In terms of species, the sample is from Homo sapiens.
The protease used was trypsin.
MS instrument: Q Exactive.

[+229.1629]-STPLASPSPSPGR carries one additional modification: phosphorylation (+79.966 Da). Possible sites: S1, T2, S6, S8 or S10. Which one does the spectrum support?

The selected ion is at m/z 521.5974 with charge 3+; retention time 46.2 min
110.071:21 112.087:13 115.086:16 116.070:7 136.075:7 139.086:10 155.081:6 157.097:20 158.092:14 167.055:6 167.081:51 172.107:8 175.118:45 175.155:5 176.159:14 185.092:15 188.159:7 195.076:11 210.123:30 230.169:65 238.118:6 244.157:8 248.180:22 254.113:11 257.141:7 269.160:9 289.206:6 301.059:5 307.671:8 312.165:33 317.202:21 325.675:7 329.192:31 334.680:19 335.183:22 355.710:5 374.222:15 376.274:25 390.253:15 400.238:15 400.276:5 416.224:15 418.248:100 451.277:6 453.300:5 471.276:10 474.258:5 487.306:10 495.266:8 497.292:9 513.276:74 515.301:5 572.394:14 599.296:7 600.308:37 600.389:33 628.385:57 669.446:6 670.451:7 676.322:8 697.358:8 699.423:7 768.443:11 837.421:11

The modification sits at S6, so the peptide is [+229.1629]-STPLAS[+79.9663]PSPSPGR. ion(s): y6 at 600.308 and y7 at 697.358 | fits: S6 | does not fit: S8. b2 at 418.248, b4 at 628.385 and b5 at 699.423 can be matched with the modification on S6, but not with it on T2. y4 at 416.224, y5 at 513.276 and y6 at 600.308: consistent with S6, not with S10.

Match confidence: 98%
Fragment ions: 112.087 imm R-NH3, 155.081 PG internal, 157.097 PS-CO internal, 158.092 y1-NH3, 167.081 PS-H2O internal, 175.118 y1, 185.092 PS internal, 230.169 whole tag, 257.141 y5^2, 289.206 a1, 312.165 y3-NH3, 317.202 b1, 329.192 y3, 390.253 a2, 400.238 b2-H2O, 416.224 y4, 418.248 b2, 487.306 a3, 495.266 y5-H2O, 497.292 b3-H2O, 513.276 y5, 515.301 b3, 600.308 y6, 600.389 a4, 628.385 b4, 697.358 y7, 699.423 b5, 768.443 b6-H3PO4, 837.421 y9-H3PO4